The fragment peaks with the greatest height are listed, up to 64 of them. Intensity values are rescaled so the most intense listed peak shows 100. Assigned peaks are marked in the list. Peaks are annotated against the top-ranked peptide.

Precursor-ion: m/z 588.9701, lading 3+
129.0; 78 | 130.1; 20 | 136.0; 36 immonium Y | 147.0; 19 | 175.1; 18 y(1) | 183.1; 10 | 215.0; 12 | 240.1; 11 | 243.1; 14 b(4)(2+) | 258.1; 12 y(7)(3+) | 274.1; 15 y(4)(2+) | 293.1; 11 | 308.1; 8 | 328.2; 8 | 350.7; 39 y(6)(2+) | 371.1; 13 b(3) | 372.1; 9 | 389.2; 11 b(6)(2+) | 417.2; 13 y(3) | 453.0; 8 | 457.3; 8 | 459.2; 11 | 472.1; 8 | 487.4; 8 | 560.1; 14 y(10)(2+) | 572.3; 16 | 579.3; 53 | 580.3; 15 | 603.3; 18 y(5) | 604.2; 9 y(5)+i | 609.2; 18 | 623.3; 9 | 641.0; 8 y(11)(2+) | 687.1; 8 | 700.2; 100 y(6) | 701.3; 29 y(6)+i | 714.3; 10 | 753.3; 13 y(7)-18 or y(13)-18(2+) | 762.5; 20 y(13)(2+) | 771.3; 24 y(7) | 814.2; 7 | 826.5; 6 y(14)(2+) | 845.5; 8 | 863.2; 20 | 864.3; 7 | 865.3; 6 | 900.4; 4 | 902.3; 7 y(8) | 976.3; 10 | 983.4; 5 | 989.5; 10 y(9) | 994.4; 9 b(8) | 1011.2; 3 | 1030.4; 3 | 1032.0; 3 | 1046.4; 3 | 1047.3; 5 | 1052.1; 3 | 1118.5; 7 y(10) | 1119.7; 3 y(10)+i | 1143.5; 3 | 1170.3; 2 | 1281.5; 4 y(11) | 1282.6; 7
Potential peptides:
1) LKEIYESMAPGENKR [high]
Modifications: none | Chemical formula: C76H125N21O25S | Calculated mass: 1763.8876 Da | Precursor error: +0.5 ppm | Explained intensity: 50% | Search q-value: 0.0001 | Precursor neutral mass: 1763.888 Da

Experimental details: Biological source: Xenopus laevis. Recorded for this sample: material: egg extract; extract: biotinylated H3.3 N-terminal tail peptide pull-down, streptavidin beads. Digest: trypsin. Spectra were acquired by HCD fragmentation; the instrument was Orbitrap Fusion. Low-resolution MS/MS; allow 0.5 m/z on fragment masses.